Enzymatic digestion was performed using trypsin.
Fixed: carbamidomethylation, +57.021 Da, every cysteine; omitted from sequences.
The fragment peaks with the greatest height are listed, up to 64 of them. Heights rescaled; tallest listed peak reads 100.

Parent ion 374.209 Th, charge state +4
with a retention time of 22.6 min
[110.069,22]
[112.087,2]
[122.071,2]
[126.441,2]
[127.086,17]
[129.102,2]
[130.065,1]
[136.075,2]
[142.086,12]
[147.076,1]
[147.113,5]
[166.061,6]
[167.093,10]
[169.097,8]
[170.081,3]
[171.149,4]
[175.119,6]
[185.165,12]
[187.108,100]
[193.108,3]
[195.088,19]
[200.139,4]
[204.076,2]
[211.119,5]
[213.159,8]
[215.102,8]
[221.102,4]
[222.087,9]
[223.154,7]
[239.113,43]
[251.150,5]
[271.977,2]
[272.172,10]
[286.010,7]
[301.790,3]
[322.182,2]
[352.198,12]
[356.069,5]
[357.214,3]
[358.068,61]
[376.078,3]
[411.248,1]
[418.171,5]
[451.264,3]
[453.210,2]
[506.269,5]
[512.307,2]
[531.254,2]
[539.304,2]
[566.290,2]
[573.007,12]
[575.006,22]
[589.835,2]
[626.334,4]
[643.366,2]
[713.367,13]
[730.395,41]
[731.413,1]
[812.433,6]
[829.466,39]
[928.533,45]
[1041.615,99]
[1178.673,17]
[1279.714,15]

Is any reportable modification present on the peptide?
None.

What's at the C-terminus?
That is arginine (R).

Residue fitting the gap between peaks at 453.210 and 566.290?
A residue mass of 113.084, that of leucine or isoleucine (L/I), matches the observed gap of 113.080.

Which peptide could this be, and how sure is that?
1) DVTHLVVSSQRPR: almost certain, 99%

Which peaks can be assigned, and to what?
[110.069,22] [immonium H]
[112.087,2] [immonium R-NH3]
[122.071,2] [n/a]
[126.441,2] [n/a]
[127.086,17] [n/a]
[129.102,2] [n/a]
[130.065,1] [n/a]
[136.075,2] [n/a]
[142.086,12] [n/a]
[147.076,1] [n/a]
[147.113,5] [n/a]
[166.061,6] [n/a]
[167.093,10] [n/a]
[169.097,8] [n/a]
[170.081,3] [n/a]
[171.149,4] [n/a]
[175.119,6] [y1]
[185.165,12] [int LV-CO]
[187.108,100] [a2]
[193.108,3] [n/a]
[195.088,19] [n/a]
[200.139,4] [n/a]
[204.076,2] [n/a]
[211.119,5] [int TH-CO]
[213.159,8] [int LV]
[215.102,8] [b2]
[221.102,4] [int TH-H2O]
[222.087,9] [n/a]
[223.154,7] [int HL-CO]
[239.113,43] [int TH]
[251.150,5] [int HL]
[271.977,2] [n/a]
[272.172,10] [y2]
[286.010,7] [n/a]
[301.790,3] [n/a]
[322.182,2] [y5^2]
[352.198,12] [int THL]
[356.069,5] [n/a]
[357.214,3] [n/a]
[358.068,61] [n/a]
[376.078,3] [n/a]
[411.248,1] [y3-NH3]
[418.171,5] [n/a]
[451.264,3] [int VTHL]
[453.210,2] [b4]
[506.269,5] [n/a]
[512.307,2] [y9-H2O^2]
[531.254,2] [n/a]
[539.304,2] [y4-NH3]
[566.290,2] [b5]
[573.007,12] [n/a]
[575.006,22] [n/a]
[589.835,2] [y10^2]
[626.334,4] [y5-NH3]
[643.366,2] [y5]
[713.367,13] [y6-NH3]
[730.395,41] [y6]
[731.413,1] [n/a]
[812.433,6] [y7-NH3]
[829.466,39] [y7]
[928.533,45] [y8]
[1041.615,99] [y9]
[1178.673,17] [y10]
[1279.714,15] [y11]

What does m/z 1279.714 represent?
The peak at m/z 1279.714 is the ion y11, which here means the last 11 residues (THLVVSSQRPR), charge 1+.

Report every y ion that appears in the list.
y1, y2, y5, y6, y7, y8, y9, y10 and y11.

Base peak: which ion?
Ion a2 is the peak at m/z 187.108: the first 2 residues (DV), charge 1+, minus CO.

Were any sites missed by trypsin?
Zero missed sites.